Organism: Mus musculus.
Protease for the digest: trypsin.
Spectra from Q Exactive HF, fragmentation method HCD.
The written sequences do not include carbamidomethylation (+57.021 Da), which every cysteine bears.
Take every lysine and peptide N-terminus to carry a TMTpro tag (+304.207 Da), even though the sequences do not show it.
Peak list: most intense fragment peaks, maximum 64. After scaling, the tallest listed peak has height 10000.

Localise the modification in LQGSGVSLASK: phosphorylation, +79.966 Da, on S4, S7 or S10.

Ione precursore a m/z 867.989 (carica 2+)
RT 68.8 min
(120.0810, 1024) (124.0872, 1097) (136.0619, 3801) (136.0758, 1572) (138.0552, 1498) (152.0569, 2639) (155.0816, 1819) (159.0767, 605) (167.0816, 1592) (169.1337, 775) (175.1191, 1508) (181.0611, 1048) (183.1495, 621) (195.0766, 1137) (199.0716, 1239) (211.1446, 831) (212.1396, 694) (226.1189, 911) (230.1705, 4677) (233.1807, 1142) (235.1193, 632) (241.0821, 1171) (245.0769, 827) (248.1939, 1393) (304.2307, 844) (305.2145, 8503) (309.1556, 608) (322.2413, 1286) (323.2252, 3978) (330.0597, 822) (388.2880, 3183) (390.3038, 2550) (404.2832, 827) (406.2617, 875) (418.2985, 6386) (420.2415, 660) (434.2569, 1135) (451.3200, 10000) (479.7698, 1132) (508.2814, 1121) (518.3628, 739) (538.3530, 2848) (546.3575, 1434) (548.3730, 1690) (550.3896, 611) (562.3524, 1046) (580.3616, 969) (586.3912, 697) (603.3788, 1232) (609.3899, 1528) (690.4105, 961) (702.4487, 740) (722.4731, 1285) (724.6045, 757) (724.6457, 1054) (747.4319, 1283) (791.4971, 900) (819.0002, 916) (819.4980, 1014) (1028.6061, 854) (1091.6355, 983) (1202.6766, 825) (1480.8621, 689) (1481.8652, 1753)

The residue carrying it is S7: LQGSGVS[+79.9663]LASK. S7 fits b4 at 690.4105 and b5 at 747.4319; the alternative, S4, fails to. The signal assigned to y2 at 538.3530, y3 at 609.3899 and y4 at 722.4731 is compatible with S7 and not with S10.

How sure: 99%
Peaks accounted for:
m/z 305.2145: tag ion
m/z 390.3038: a1
m/z 418.2985: b1
m/z 451.3200: y1
m/z 518.3628: a2
m/z 538.3530: y2
m/z 546.3575: b2
m/z 603.3788: b3
m/z 609.3899: y3
m/z 690.4105: b4
m/z 722.4731: y4
m/z 747.4319: b5
m/z 791.4971: y5-98
m/z 819.0002: p-98^2
m/z 819.4980: p-98^2+i
m/z 1028.6061: b8-98
m/z 1091.6355: y9-98